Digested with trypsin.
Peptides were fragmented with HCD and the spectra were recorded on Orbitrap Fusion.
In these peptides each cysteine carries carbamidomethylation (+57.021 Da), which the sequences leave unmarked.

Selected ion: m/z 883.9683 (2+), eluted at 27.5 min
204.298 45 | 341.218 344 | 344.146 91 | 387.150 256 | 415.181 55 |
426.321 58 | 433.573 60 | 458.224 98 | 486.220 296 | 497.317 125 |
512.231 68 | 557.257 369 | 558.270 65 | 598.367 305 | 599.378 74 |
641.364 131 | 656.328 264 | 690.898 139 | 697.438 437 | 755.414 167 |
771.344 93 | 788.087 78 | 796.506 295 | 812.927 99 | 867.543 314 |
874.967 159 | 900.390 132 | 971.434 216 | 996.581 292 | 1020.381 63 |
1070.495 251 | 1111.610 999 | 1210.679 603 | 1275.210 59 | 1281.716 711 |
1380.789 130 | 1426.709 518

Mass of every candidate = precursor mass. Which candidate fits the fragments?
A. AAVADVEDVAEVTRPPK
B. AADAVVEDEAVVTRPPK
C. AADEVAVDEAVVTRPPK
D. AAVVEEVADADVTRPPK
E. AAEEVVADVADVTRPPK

C, sequence AADEVAVDEAVVTRPPK.

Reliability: very strong, 99%
Explained peaks: y3 341.218, int. DEV 344.146, b4 387.150, int. ADEV 415.181, a5 458.224, b5 486.220, y4 497.317, b6 557.257, y5 598.367, y12^2 641.364, b7 656.328, y13^2 690.898, y6 697.438, y14^2 755.414, b8 771.344, y7 796.506, y15^2 812.927, y8 867.543, prec-18^2 874.967, b9 900.390, b10 971.434, y9 996.581, b11 1070.495, y10 1111.610, y11 1210.679, y12 1281.716, y13 1380.789, b14 1426.709